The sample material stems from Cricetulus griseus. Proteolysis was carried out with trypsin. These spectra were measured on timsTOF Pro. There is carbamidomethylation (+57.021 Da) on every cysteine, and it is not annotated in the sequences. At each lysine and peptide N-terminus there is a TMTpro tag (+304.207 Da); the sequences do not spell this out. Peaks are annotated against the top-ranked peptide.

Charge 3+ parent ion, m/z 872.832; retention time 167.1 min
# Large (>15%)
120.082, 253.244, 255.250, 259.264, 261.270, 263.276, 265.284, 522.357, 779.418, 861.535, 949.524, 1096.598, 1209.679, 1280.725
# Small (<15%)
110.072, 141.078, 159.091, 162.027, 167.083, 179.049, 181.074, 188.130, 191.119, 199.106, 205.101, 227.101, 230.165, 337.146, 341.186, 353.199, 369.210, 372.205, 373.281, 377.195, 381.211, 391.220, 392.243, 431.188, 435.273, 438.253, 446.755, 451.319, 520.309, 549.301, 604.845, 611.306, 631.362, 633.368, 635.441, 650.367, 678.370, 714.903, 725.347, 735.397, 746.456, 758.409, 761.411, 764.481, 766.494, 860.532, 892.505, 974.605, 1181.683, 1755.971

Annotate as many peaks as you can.
451.32 = y1, 522.36 = y2, 635.44 = y3, 764.48 = y4, 861.54 = y5, 974.61 = y6, 392.24 = b1, 520.31 = b2, 678.37 = b4, 779.42 = b5, 892.51 = b6, 949.52 = b7, 1096.60 = b8, 1209.68 = b9, 1280.73 = b10, 1755.97 = b14, 761.41 = b5-H2O, 1181.68 = a9, 199.11 = internal-PE-CO, 227.10 = internal-PE, 120.08 = immonium F

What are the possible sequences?
1. SQGTTIGFIAFSQIPELAK	99%

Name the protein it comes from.
Lipase (Lipa, G3HQY6), residues 172 to 190; the same sequence is also encoded elsewhere (other genes: 1).

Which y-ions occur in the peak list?
y1, y2, y3, y4, y5 and y6.

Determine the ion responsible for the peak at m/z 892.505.
Ion b6 is the peak at m/z 892.505: the first 6 residues (SQGTTI), charge 1+.